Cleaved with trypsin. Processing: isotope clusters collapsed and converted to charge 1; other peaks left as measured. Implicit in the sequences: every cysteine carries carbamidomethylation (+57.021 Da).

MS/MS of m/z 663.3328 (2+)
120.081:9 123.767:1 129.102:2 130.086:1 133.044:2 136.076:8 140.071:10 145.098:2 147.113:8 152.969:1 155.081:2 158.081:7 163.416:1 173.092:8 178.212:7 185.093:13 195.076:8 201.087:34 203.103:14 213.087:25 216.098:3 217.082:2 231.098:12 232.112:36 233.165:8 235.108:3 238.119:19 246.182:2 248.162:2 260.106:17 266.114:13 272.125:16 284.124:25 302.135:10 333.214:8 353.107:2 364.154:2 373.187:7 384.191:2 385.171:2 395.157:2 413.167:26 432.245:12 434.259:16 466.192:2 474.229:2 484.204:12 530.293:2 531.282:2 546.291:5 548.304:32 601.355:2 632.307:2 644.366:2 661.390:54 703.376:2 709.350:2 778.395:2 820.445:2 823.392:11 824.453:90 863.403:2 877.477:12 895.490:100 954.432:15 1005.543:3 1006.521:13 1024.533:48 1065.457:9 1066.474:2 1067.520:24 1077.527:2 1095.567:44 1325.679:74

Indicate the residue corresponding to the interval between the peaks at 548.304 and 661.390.
Here the gap is 113.086, a match for leucine or isoleucine (L/I) with its residue mass of 113.084.

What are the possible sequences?
ETAEAYLNTSVK
Match confidence: confident
Next best: nothing close

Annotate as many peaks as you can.
895.490 y8, 824.453 y7, 661.390 y6, 1024.533 y9, 1095.567 y10, 201.087 internal-AE, 548.304 y5, 413.167 b4-H2O, 284.124 b3-H2O, 213.087 b2-H2O, 272.125 internal-AEA, 434.259 y4, 203.103 a2, 1006.521 y9-H2O, 484.204 b5-H2O, 877.477 y8-H2O, 231.098 b2, 302.135 b3, 333.214 y3, 136.076 immonium Y, 147.113 y1, 173.092 internal-TA, 216.098 internal-NT, 235.108 internal-AY, 155.081 internal-TA-H2O, 129.102 y1-H2O, 530.293 y5-H2O, 145.098 internal-TA-CO, 531.282 y5-NH3, 644.366 y6-NH3, 246.182 y2, 130.086 y1-NH3

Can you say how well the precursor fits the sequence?
Theoretical m/z = 663.3328, thus error = 0.0 ppm.

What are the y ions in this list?
y1, y2, y3, y4, y5, y6, y7, y8, y9 and y10.

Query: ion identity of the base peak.
m/z 895.490 = y8; the last 8 residues (AYLNTSVK), charge 1+.